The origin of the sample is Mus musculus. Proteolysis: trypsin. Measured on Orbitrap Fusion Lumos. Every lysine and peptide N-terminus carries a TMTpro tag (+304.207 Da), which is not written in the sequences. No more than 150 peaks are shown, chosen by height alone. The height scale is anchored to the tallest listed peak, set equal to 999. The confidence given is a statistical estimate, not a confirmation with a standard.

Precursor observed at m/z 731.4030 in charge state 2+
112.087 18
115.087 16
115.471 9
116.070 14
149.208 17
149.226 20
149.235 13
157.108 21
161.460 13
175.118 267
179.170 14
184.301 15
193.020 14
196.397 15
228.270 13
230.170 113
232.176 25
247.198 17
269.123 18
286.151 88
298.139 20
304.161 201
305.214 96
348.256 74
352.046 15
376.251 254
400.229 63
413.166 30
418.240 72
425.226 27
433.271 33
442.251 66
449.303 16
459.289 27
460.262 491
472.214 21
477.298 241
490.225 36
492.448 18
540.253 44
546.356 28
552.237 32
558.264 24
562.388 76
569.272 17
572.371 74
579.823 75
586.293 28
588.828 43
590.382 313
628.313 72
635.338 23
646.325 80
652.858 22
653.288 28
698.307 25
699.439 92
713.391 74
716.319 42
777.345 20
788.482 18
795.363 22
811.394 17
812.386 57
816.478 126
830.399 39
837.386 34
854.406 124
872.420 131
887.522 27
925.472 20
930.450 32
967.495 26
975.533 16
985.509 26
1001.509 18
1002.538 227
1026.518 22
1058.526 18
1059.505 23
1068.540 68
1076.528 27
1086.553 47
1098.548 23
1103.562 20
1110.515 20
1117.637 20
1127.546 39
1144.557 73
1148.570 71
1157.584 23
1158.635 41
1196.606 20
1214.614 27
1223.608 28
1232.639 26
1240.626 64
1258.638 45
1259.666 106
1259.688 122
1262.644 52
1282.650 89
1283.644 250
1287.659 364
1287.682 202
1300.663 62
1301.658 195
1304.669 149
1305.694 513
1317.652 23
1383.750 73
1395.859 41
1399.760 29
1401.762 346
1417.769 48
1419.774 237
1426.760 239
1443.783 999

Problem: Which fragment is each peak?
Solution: 112.087 immonium R-NH3, 157.108 y1-H2O, 175.118 y1, 286.151 y2-H2O, 298.139 internal PEA, 304.161 y2, 305.214 tag ion, 348.256 a1, 376.251 b1, 413.166 internal PEAD, 442.251 y3-H2O, 449.303 a2, 459.289 b2-H2O, 460.262 y3, 472.214 internal EADR, 477.298 b2, 558.264 y4-NH3, 562.388 a3, 572.371 b3-H2O, 579.823 b8++, 590.382 b3, 628.313 y5-H2O, 635.338 b9-H2O++, 646.325 y5, 698.307 internal PEADRE, 788.482 a5, 816.478 b5, 854.406 y7-H2O, 872.420 y7, 887.522 b6, 967.495 y8-H2O, 985.509 y8, 1002.538 b7, 1068.540 y9-H2O, 1086.553 y9, 1158.635 b8, 1259.688 a9, 1287.682 b9

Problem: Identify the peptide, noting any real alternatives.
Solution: ATLPEADRER [confident]